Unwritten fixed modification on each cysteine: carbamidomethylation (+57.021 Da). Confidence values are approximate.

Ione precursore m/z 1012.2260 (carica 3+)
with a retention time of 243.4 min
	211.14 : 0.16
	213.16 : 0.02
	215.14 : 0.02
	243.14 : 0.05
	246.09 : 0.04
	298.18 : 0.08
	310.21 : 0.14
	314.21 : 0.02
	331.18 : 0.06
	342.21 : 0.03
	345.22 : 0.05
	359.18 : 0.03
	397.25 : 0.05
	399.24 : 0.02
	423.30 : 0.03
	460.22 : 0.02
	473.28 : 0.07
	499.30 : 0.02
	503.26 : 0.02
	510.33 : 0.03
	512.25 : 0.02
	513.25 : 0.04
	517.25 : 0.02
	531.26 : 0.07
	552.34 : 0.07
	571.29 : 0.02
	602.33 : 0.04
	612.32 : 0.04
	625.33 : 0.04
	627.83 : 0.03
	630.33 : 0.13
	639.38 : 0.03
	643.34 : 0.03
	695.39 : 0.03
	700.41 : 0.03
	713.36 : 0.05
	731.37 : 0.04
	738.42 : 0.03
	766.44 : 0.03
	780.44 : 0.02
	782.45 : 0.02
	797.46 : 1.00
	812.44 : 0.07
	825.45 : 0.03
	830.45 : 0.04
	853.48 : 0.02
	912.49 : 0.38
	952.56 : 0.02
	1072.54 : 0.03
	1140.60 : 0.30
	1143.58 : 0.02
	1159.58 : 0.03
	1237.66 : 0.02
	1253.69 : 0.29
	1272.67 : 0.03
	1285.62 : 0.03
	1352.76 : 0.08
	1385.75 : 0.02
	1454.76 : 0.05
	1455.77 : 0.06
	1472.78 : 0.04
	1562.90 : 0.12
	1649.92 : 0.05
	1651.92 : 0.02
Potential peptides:
1) MGGITAVTVNQSLLSPLVLEVDPNIQAVR: high, 99%
Mods: none; Molecular formula: C133H228N36O42S; Precursor mass error: +1.0 ppm; Bonds covered: 20 of 28; Protein: Keratin, type II cytoskeletal 8 (KRT8, P05787); Taxon: Homo sapiens
Ions assigned:
m/z 797.46: y7
m/z 912.49: y8
m/z 1140.60: y10
m/z 1253.69: y11
m/z 211.14: internal PL
m/z 310.21: internal PLV
m/z 630.33: b7
m/z 1562.90: y14
m/z 298.18: internal LSP
m/z 1352.76: y12
m/z 473.28: y4
m/z 812.44: b9-H2O
m/z 552.34: internal PLVLE
m/z 531.26: b6
m/z 331.18: a4
m/z 1455.77: b15-NH3
m/z 713.36: b8-H2O
m/z 345.22: y3
m/z 1454.76: b15-H2O
m/z 1649.92: y15
m/z 243.14: internal LE
m/z 397.25: internal SPLV
m/z 602.33: a7
m/z 1472.78: b15
m/z 830.45: b9
m/z 246.09: b3
m/z 612.32: b7-H2O
m/z 513.25: b6-H2O
m/z 731.37: b8
m/z 1272.67: b13
m/z 423.30: internal PLVL
m/z 1159.58: b12
m/z 359.18: b4
m/z 700.41: y6
m/z 1072.54: b11
m/z 399.24: y7++
m/z 213.16: internal LV
m/z 1385.75: b14
m/z 215.14: internal IT
m/z 780.44: y7-NH3
m/z 460.22: b5
m/z 503.26: a6
m/z 314.21: internal SLL

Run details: Species sampled: Homo sapiens. Sample details: material: high-grade serous ovarian tumour tissue; clinical group: high-grade serous ovarian cancer. Fragmentation | HCD.